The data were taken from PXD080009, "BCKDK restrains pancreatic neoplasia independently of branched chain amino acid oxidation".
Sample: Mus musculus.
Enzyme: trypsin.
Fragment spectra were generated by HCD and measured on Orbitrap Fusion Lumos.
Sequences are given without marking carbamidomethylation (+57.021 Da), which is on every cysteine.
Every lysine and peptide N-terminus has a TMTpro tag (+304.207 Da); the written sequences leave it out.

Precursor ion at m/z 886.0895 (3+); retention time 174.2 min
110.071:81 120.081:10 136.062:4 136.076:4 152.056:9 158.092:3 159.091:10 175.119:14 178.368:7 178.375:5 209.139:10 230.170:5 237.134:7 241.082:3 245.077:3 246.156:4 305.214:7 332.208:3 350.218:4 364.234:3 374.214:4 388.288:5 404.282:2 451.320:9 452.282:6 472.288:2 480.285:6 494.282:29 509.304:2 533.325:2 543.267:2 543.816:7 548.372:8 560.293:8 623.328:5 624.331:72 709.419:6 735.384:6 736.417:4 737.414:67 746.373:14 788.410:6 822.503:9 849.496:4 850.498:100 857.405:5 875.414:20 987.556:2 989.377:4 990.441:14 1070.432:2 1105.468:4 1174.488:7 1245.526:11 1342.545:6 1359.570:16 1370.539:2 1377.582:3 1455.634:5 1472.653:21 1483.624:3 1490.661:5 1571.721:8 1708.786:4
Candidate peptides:
1) FGDILHVINAS[+79.9663]DDEWWQAR, 0.99
Elemental formula: C111[13C]7H172N29[15N]2O37P; Calculated mass: 2655.2444 Da; Precursor mass error: +0.9 ppm; Cleavages seen: 15 of 18; Order not shown by the fragments: I8-S11
Ion assignments: immonium H 110.07, immonium F 120.08, y1-17 158.09, immonium W 159.09, y1 175.12, internal-HV-28 209.14, internal-HV 237.13, internal-DE 245.08, y2 246.16, cleaved tag 305.21, internal-LHV 350.22, internal-ILH 364.23, y3 374.21, b1 452.28, b6(2+) 494.28, b2 509.30, y4-17 543.27, b7(2+) 543.82, y4 560.29, b3 624.33, a4 709.42, b4 737.41, y5 746.37, a5 822.50, b5 850.50, y6-18 857.41, y6 875.41, b6 987.56, y7 990.44, y8 1105.47, y9-98 1174.49, y10-98 1245.53, y11-98 1359.57, y12-98 1472.65, y13-98 1571.72, y14-98 1708.79